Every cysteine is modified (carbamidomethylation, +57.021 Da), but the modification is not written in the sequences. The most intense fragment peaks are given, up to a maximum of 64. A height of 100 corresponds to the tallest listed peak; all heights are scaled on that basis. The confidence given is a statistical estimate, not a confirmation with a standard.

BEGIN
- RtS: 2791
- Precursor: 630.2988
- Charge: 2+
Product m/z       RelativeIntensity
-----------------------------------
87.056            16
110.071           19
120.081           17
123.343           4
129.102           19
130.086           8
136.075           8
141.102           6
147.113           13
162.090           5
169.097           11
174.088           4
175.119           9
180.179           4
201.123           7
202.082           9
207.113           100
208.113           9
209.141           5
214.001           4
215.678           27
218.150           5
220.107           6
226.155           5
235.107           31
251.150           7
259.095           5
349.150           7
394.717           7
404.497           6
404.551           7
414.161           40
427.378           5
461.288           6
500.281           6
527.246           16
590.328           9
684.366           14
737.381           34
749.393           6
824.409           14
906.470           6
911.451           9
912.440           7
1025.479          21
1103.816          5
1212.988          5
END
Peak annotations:
414.16  y(3) +HEE
527.25  y(4) +L
737.38  y(6) +PI
824.41  y(7) +S
911.45  y(8) +S
1025.48  y(9) +N
235.11  b(2) +SF
349.15  b(3) +N
259.10  y(2)-H2O
207.11  a(2)
174.09  internal NS-CO
202.08  internal NS
251.15  internal LH
461.29  internal PILH
590.33  internal PILHE
87.06  imm(N)
110.07  imm(H)
120.08  imm(F)
Putative IDs:
  SFNSSPILHEE - almost certain
Modifications: none; Theoretical neutral mass: 1258.5830 Da; Error: +0.1 ppm; Share of listed intensity explained: 61%; Measured neutral mass: 1258.583 Da; Termini: one end was not made by the enzyme; Residues the ladder does not order: S1-F2, P6-I7, H9-E11

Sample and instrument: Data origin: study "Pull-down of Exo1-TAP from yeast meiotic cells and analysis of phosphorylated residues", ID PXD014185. The sample derives from Saccharomyces cerevisiae. TAP pull-down on IgG magnetic beads with benzonase, SDS-PAGE, Exo1-TAP band excised, in-gel trypsin/LysC digestion; nanoLC C18 91 min gradient, Q Exactive HF-X, top20 HCD DDA. The sample: strain: VBD2070; material: meiotic cells; genotype: ndt80 deletion, Exo1-TAP, inducible CDC5; treatment: CDC5 induction; time: 8 h 15 min in meiosis (1 h 15 min after CDC5 induction); medium: sporulation medium; extract: Exo1-TAP pull-down, excised gel band. The proteins underwent trypsin digestion. Mass spectrometer Q Exactive HF-X, fragmentation HCD.